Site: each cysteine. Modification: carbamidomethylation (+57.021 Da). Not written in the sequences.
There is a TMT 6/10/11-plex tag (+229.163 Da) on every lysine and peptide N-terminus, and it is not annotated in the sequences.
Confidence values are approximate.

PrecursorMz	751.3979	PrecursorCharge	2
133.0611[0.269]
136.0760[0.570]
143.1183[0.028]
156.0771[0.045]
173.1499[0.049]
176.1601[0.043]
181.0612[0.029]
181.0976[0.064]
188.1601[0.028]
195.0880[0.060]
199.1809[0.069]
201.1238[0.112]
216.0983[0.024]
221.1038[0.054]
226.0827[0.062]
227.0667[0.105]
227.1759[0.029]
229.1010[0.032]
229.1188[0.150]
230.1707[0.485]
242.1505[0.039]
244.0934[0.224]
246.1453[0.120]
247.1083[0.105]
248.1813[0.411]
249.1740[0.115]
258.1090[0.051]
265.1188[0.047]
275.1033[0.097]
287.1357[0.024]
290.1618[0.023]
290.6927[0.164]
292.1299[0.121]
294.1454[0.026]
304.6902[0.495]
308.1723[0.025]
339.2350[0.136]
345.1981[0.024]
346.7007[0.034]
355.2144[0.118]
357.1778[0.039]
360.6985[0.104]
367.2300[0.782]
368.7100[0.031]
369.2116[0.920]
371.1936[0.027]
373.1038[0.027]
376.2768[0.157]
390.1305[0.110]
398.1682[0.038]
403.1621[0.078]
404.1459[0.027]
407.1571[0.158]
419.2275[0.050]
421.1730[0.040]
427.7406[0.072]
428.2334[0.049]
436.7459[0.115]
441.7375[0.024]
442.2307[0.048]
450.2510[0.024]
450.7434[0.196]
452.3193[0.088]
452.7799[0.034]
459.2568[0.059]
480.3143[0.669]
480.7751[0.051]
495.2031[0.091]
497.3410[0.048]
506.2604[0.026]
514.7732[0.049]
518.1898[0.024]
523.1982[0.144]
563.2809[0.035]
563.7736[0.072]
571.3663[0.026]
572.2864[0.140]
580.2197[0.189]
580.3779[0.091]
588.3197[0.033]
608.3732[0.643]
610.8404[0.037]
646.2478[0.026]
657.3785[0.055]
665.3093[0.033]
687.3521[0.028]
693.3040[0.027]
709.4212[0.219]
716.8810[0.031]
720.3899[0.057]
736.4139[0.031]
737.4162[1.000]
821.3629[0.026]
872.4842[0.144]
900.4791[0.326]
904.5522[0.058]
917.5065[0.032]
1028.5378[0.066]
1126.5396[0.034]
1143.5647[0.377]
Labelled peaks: y1 = 133.0611 | y2 = 246.1453 | b1 = 367.2300 | b2 = 480.3143 | b3 = 608.3732 | b4 = 737.4162 | b5 = 900.4791 | b5(2+) = 450.7434 | b6 = 1028.5378 | b6(2+) = 514.7732 | b7 = 1143.5647 | b7(2+) = 572.2864 | y2-NH3 = 229.1188 | b4-NH3 = 720.3899 | b5-H2O(2+) = 441.7375 | b5-NH3(2+) = 442.2307 | b6-NH3(2+) = 506.2604 | b7-NH3 = 1126.5396 | b7-H2O(2+) = 563.2809 | b7-NH3(2+) = 563.7736 | a1 = 339.2350 | a2 = 452.3193 | a3 = 580.3779 | a4 = 709.4212 | a5 = 872.4842 | int(LL-CO) = 199.1809 | int(QD-CO) = 216.0983 | int(LL) = 227.1759 | int(LQ) = 242.1505 | int(QD) = 244.0934 | int(QE) = 258.1090 | int(YQ) = 292.1299 | int(QDL) = 357.1778 | int(LQE) = 371.1936 | int(QEY-H2O) = 403.1621 | int(YQD) = 407.1571 | int(QEY) = 421.1730 | imm(Y) = 136.0760 | whole tag = 230.1707
Best candidate: HLQEYQDLLN (99%)
Modifications: only the fixed ones; Theoretical neutral mass: 1500.7775 Da; Explained intensity: 60%; Cleavages seen: 9 of 9; From protein: Glial fibrillary acidic protein (Gfap, P03995); Position in protein: 342-351; Organism: Mus musculus

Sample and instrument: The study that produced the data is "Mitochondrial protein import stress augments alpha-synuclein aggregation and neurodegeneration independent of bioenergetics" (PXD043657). Sample: Mus musculus. Triton X-100 insoluble spinal cord fraction, EasyPep trypsin/Lys-C digestion, TMT labelling, pooled, high-pH reversed-phase fractionation into 8 fractions, 135 min nanoLC gradient, Orbitrap Fusion Lumos, MS2 at 50k resolution. The enzyme used for digestion was trypsin. Mass spectrometer: Orbitrap Fusion Lumos.